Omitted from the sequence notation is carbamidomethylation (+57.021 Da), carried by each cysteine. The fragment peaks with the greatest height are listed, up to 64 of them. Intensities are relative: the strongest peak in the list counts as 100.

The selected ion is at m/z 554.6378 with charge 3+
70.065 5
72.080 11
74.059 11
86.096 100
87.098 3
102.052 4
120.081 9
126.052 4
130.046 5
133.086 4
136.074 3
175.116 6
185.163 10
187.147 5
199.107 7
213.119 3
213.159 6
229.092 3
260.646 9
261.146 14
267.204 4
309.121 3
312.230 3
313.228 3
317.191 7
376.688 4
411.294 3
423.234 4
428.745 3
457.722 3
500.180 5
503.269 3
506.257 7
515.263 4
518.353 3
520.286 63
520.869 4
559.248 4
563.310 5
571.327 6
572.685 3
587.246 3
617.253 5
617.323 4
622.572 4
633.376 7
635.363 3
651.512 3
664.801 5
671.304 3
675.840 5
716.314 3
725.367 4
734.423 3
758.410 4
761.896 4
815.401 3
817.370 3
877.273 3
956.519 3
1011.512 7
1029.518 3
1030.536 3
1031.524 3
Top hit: VLVVCS(+27.99)ELTIPTFR
How sure: strong, 85%
Elemental formula: C75H124N18O22S
Calculated monoisotopic mass: 1660.8858 Da
Precursor mass error: +3.5 ppm
Explained intensity: 66%
Cleavages seen: 10 of 13
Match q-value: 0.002
Order not fixed by the main ion series: V1-L2, S6-E7, T12-F13
Explained peaks: Imm-P = 70.07 | Imm-V = 72.08 | Imm-T = 74.06 | Imm-L/I = 86.10 | Imm-L/I isotope = 87.10 | Imm-F = 120.08 | y1 = 175.12 | a2 = 185.16 | int(PT) = 199.11 | b2 = 213.16 | y4 2+ = 260.65 | b3 = 312.23 | y5 2+ = 317.19 | b4 = 411.29 | y3 = 423.23 | y4-NH3 = 503.27 | y4 = 520.29 | b5 = 571.33 | y5 = 633.38 | y11 2+ = 675.84 | y12 2+ = 725.37 | y6 = 734.42 | b7 = 815.40 | b9-H2O = 1011.51 | b9 = 1029.52

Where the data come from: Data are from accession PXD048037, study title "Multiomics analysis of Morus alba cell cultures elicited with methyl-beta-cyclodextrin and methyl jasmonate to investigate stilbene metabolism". The sample is from Morus alba. Sample conditions: material: suspension culture cells; extract: total protein, phenol extraction, tryptic digest; time: 48 h. The sample was digested using trypsin. MS2 spectra: CID, acquired on 6550 iFunnel Q-TOF LC/MS.